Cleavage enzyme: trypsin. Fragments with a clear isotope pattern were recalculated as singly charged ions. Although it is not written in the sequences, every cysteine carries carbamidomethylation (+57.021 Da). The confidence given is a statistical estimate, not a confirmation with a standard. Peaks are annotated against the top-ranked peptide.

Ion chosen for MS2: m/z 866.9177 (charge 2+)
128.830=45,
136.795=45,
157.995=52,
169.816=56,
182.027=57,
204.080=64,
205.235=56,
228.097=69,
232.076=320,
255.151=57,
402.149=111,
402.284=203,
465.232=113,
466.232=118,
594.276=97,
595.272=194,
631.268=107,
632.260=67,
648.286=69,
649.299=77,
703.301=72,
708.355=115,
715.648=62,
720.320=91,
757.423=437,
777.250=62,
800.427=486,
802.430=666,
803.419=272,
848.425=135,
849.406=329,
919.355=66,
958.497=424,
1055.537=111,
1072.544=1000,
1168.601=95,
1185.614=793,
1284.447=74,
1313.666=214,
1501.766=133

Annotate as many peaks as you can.
y3+ +VRK 402.284, y6+ +PEE 757.423, y8+ +SN 958.497, y9+ +N 1072.544, y13+ 1501.766, b2+ +AC 232.076, y10-NH3+ 1168.601, b4-H2O+ 402.149, a2+ 204.080

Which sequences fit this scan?
1) ACSTQLNSNPEEVRK (very high, 99%)

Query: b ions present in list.
b2.

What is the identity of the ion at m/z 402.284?
The identity of the m/z 402.284 peak is y3+: the last 3 residues (VRK), charge 1+.

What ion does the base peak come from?
m/z 1072.544 is assigned as y9+, that is, the last 9 residues (NSNPEEVRK), charge 1+.